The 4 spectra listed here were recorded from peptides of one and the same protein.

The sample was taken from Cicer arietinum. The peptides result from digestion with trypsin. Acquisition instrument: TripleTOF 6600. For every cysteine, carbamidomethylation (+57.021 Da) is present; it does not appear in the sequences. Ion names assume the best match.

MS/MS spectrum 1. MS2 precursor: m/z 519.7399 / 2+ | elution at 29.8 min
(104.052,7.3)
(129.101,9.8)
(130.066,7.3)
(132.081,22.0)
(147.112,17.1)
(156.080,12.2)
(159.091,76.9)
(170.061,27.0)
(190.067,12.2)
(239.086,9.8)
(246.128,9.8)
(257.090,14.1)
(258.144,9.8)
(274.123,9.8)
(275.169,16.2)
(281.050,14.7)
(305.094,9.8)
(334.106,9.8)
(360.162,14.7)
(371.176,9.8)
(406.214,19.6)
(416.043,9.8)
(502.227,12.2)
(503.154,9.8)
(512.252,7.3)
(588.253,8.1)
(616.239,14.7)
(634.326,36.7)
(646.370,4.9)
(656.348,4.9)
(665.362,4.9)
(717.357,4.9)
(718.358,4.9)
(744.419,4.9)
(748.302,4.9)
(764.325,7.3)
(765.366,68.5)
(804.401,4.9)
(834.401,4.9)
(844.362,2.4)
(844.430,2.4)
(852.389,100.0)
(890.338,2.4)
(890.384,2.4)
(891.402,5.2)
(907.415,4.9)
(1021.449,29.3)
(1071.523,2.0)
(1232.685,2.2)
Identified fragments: 104.05 [M immonium], 129.10 [y1-H2O], 147.11 [y1], 159.09 [W immonium], 246.13 [a2], 258.14 [y2-NH3], 274.12 [b2], 275.17 [y2], 334.11 [int. SMD], 360.16 [int. MDL], 406.21 [y3], 634.33 [y5], 764.33 [b6], 765.37 [y6], 834.40 [y7-H2O], 852.39 [y7]
Match: WSMDLMQK (99%)

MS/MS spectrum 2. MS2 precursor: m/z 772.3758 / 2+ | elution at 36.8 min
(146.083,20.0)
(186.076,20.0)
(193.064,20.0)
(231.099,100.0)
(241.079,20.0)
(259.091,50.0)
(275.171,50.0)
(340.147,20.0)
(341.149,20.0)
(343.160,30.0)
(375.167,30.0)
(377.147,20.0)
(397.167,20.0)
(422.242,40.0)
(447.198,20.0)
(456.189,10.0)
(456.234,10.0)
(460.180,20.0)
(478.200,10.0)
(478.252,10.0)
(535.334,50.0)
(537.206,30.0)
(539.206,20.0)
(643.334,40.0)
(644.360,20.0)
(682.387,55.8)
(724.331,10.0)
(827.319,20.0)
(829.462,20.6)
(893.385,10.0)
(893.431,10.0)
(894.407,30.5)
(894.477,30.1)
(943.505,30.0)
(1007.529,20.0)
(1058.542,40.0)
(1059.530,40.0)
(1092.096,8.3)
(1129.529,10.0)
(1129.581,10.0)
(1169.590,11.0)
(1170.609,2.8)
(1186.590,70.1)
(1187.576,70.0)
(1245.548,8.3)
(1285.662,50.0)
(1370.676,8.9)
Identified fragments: 231.10 [a2], 241.08 [b2-H2O], 259.09 [b2], 275.17 [y3], 340.15 [b3-H2O], 343.16 [int. VGAD], 377.15 [int. DNF], 397.17 [b4-H2O], 422.24 [y4], 535.33 [y5], 643.33 [y12^2+], 682.39 [y6], 829.46 [y7], 943.51 [y8], 1058.54 [y9], 1129.58 [y10], 1186.59 [y11], 1285.66 [y12]
Match: EEVGADNFFLFGAK (99%)

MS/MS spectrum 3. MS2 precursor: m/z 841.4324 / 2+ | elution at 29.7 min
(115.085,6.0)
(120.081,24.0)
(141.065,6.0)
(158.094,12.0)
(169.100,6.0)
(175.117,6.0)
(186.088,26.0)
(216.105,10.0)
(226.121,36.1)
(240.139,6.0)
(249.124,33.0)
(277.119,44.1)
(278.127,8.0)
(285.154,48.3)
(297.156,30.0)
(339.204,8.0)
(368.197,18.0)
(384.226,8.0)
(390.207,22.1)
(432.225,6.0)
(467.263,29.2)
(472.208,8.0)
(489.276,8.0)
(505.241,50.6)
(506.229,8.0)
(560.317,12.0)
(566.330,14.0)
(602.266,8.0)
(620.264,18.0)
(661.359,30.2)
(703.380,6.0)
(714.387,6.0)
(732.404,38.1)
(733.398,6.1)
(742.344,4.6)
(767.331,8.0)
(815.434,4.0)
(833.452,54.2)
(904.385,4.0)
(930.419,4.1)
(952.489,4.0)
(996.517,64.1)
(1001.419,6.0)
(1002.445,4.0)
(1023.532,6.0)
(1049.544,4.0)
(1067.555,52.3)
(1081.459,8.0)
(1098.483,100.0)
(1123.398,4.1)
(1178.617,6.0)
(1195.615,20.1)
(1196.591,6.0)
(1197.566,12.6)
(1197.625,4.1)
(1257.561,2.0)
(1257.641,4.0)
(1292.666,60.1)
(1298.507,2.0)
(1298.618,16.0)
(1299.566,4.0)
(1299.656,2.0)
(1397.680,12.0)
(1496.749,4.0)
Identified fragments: 120.08 [F immonium], 158.09 [y1-NH3], 226.12 [int. PQ], 249.12 [a2], 277.12 [b2], 297.16 [int. PQA], 339.20 [int. LPQ], 390.21 [b3], 489.28 [y4], 560.32 [y5], 703.38 [y13^2+], 714.39 [y7-H2O], 732.40 [y7], 815.43 [y8-H2O], 833.45 [y8], 996.52 [y9], 1049.54 [y10-H2O], 1067.56 [y10], 1195.62 [y11], 1292.67 [y12]
Match: FELPQAYTATAQSVR (99%)

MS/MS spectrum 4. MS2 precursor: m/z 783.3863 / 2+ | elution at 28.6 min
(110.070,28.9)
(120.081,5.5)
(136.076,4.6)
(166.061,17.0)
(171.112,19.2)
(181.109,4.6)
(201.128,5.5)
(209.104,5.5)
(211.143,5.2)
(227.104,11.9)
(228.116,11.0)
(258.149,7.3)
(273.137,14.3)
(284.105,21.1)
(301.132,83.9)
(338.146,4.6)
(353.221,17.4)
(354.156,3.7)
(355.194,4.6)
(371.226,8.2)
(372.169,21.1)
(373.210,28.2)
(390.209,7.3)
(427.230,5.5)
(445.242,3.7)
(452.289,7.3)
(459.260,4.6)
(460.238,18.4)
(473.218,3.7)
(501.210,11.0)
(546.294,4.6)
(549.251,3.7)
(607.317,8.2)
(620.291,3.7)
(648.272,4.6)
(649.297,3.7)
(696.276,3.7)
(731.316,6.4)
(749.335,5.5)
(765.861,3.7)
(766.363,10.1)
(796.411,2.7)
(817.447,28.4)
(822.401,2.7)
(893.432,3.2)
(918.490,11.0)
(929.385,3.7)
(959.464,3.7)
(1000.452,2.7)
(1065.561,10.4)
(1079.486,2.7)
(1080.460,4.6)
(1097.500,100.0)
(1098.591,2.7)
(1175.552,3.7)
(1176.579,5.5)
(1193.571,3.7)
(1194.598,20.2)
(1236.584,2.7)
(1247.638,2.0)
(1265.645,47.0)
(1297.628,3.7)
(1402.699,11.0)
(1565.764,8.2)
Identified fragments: 110.07 [H immonium], 120.08 [F immonium], 136.08 [Y immonium], 181.11 [int. HA-CO], 209.10 [int. HA], 211.14 [int. PL], 227.10 [int. PE], 258.15 [y2-H2O], 273.14 [a2], 301.13 [b2], 338.15 [int. HAE], 354.16 [b3-H2O], 355.19 [y3-H2O], 372.17 [b3], 373.21 [y3], 445.24 [int. PLFS], 459.26 [int. FTPL], 460.24 [y4], 473.22 [a4], 501.21 [b4], 607.32 [y5], 648.27 [b5], 731.32 [b6-H2O], 749.34 [b6], 817.45 [y7], 918.49 [y8], 959.46 [b8], 1065.56 [y9], 1175.55 [b10-H2O], 1176.58 [y10-H2O], 1193.57 [b10], 1194.60 [y10], 1247.64 [y11-H2O], 1265.65 [y11], 1402.70 [y12], 1565.76 [prec]
Match: YHAEFTPLFSPEK (99%)

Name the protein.
Alpha-1,4 glucan phosphorylase (LOC101506144, A0A1S2XHJ1).

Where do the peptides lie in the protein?
YHAEFTPLFSPEK (105-117), FELPQAYTATAQSVR (118-132), WSMDLMQK (456-463), EEVGADNFFLFGAK (853-866).

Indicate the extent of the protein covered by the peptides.
The sequence coverage is 50 of 986 residues, equal to 5%.